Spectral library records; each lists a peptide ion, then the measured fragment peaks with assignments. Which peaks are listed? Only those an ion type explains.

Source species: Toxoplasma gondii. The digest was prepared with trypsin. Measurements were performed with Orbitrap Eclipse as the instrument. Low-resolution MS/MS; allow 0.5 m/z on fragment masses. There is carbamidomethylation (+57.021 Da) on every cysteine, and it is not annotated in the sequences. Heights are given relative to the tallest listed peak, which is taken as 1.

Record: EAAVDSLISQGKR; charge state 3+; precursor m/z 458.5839
1. 102.1 (0.09) a1
2. 173.1 (0.31) a2
3. 175.1 (0.18) y1
4. 183.1 (0.09) b2-H2O
5. 201.1 (0.18) b2
6. 288.3 (0.10) y5 2+
7. 344.6 (0.13) y6 2+
8. 360.2 (0.09) y3
9. 401.4 (0.07) y7 2+
10. 445.0 (0.21) y8 2+
11. 488.4 (0.14) y4
12. 493.4 (0.13) y9-H2O 2+
13. 502.4 (0.46) y9 2+
14. 543.0 (0.06) y10-H2O 2+
15. 551.7 (0.12) y10 2+
16. 557.3 (0.05) y5-H2O
17. 558.4 (0.08) y5-NH3
18. 575.4 (1.00) y5
19. 576.3 (0.27) y5 isotope
20. 587.3 (0.07) y11 2+
21. 671.4 (0.07) y6-NH3
22. 688.5 (0.46) y6
23. 689.5 (0.24) y6 isotope
24. 801.6 (0.11) y7
25. 888.6 (0.16) y8
26. 1003.7 (0.14) y9
27. 1004.7 (0.08) y9 isotope
ID confidence: confident